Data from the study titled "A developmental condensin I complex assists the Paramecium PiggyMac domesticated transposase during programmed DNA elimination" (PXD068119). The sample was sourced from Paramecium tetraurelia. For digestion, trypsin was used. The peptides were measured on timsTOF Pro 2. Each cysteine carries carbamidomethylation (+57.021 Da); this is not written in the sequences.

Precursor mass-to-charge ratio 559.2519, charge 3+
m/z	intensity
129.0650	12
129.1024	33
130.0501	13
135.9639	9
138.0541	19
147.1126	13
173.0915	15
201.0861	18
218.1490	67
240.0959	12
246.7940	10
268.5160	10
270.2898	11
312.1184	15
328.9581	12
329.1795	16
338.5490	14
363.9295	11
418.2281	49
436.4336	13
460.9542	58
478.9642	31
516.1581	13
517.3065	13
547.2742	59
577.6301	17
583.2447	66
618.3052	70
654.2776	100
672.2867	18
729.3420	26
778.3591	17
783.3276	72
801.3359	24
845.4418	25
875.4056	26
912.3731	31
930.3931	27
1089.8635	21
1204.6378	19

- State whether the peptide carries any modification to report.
  No modifications to list.

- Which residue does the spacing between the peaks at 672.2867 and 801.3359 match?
  A residue mass of 129.0426, that of glutamate (E), matches the observed gap of 129.0492.

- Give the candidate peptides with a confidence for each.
  #1 EADREAEEQAEAEAK	0.99

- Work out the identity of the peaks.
    147.11 y(1)+
  218.15 y(2)+
  418.23 y(4)+
  547.27 y(5)+
  618.31 y(6)+
  875.41 y(8)+
  201.09 b(2)+
  672.29 b(6)+
  801.34 b(7)+
  129.10 y(1)-H2O+
  329.18 y(3)-H2O+
  729.34 y(7)-NH3+
  583.24 b(5)-H2O+
  654.28 b(6)-H2O+
  783.33 b(7)-H2O+
  912.37 b(8)-H2O+
  173.09 a(2)+